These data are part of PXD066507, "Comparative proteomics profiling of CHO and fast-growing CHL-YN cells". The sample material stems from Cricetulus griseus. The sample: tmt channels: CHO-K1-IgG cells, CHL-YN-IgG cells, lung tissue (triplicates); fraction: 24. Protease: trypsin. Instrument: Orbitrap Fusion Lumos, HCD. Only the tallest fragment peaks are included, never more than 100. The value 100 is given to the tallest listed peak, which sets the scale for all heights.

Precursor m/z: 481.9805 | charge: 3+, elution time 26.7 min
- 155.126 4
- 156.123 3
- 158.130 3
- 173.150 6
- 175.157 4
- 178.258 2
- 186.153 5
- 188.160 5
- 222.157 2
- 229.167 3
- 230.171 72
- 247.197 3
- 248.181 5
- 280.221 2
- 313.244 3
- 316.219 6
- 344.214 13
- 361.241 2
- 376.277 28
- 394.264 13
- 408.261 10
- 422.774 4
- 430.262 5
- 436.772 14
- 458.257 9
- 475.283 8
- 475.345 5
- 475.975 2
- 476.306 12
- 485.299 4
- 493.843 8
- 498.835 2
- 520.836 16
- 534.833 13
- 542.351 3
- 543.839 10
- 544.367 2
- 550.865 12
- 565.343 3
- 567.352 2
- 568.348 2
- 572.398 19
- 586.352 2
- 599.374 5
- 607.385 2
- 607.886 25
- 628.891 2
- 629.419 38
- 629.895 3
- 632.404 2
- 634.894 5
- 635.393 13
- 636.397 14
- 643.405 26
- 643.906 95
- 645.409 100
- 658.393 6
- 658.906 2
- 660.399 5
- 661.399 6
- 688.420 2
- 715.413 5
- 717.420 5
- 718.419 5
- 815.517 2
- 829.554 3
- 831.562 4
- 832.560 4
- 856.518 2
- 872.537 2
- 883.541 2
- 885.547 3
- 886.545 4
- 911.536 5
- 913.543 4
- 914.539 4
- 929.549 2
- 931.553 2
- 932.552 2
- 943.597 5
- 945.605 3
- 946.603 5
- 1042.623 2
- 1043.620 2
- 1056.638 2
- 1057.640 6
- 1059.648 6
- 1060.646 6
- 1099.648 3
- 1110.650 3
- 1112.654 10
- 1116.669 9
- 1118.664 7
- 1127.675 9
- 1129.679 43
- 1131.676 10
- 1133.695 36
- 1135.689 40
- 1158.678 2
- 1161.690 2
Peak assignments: 376.277 = y1 +K(tmt), 475.345 = y2 +V, 572.398 = y3 +P, 629.419 = y4 +G, 493.843 = y5++ +K(tmt), 550.865 = y6++ +N, 344.214 = b1 +(tmt)-N, 458.257 = b2 +N, 815.517 = b3 +K(tmt), 408.261 = b3++, 872.537 = b4 +G, 436.772 = b4++, 485.299 = b5++ +P, 534.833 = b6++ +V, 542.351 = y6-NH3++, 316.219 = a1, 430.262 = a2, 475.975 = p-H2O+++, 476.306 = p-NH3+++, 230.171 = whole tag
Possible peptides:
- (tmt)-NNK(tmt)GPVK(tmt) (0.99)
Mass error: +1.3 ppm | Matched intensity: 28% | Cleavages seen: 6 of 6 | Measured neutral mass: 1442.920 Da | Order not fixed by the main ion series: none